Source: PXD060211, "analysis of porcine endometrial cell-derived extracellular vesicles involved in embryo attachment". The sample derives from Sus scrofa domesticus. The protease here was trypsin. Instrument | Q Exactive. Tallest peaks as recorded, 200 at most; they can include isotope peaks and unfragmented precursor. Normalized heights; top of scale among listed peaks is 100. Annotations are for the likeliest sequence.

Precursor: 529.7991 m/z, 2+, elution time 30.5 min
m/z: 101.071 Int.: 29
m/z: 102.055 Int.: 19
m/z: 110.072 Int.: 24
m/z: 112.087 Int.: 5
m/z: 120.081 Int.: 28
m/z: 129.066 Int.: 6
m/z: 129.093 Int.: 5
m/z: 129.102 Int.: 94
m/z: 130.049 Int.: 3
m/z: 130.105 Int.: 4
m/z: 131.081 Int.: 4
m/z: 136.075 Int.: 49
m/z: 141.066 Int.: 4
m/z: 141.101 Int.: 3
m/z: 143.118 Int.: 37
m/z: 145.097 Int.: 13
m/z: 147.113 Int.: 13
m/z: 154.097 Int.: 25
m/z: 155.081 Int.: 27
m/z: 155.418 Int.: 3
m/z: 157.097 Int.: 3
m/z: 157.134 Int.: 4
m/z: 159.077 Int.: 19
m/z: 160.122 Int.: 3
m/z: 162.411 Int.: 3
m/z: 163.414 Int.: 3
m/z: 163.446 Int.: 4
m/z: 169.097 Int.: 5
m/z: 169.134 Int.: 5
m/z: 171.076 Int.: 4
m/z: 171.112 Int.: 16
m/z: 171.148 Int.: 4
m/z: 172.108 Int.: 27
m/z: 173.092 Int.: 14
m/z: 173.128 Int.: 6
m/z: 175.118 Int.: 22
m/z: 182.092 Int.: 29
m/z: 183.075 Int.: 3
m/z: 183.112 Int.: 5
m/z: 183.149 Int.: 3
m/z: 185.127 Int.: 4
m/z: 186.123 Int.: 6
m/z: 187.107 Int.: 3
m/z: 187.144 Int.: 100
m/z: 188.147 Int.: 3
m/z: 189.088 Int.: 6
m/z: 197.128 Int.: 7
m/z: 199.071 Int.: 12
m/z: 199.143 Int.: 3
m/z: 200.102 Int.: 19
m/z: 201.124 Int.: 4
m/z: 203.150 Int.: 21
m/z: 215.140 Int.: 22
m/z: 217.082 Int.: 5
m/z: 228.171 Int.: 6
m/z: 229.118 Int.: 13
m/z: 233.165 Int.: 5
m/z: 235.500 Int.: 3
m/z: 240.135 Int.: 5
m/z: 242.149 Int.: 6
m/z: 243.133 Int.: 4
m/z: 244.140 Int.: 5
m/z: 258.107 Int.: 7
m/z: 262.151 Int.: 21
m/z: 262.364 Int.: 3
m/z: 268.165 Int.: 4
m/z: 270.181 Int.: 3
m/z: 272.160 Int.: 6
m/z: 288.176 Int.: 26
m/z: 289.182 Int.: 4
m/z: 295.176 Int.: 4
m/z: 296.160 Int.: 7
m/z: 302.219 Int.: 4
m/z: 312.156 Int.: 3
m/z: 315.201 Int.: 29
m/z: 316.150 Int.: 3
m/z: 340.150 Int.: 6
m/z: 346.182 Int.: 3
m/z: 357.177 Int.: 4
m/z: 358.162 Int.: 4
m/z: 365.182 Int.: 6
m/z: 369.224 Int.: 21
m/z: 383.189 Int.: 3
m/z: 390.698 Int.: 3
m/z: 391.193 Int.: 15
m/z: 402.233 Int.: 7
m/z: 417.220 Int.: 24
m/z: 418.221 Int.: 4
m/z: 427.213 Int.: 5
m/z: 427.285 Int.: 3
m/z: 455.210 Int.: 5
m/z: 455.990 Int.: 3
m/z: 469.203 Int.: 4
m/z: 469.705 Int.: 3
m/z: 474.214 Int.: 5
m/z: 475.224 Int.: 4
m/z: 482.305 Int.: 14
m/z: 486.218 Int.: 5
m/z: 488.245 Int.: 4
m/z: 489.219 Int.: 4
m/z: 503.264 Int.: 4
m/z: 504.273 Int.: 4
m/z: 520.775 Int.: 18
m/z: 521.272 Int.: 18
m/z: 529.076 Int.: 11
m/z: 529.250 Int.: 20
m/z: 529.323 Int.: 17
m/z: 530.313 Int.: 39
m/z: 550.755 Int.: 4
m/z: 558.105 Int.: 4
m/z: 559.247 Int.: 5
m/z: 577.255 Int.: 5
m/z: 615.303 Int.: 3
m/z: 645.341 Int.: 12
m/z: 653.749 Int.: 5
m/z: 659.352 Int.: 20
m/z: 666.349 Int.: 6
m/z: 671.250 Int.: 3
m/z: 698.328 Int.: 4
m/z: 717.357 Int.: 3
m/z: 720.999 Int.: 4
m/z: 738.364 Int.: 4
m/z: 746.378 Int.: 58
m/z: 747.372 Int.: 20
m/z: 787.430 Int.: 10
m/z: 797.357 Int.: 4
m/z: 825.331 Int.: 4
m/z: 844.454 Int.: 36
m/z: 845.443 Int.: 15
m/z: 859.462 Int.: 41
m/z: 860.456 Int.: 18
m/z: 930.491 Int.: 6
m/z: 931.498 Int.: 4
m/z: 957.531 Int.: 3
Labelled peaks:
y1 +K: 147.113
y3 +PA: 315.201
y4 +S: 402.233
y8: 787.430
y9 +G: 844.454
y10 +L: 957.531
b2 +TL: 215.140
b3 +G: 272.160
y1-18: 129.102
y2-17: 201.124
b2-18: 197.128
a2: 187.144
y1-18 13C: 130.105
a2 13C: 188.147
Assignment: TLGSANLSPAK, 0.90
Modifications: none
Monoisotopic mass: 1057.5768 Da
Precursor mass error: +6.5 ppm
Matched intensity: 22%
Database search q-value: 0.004
Observed mass: 1057.584 Da
Residues whose order the peaks leave open: S4-L7, P9-A10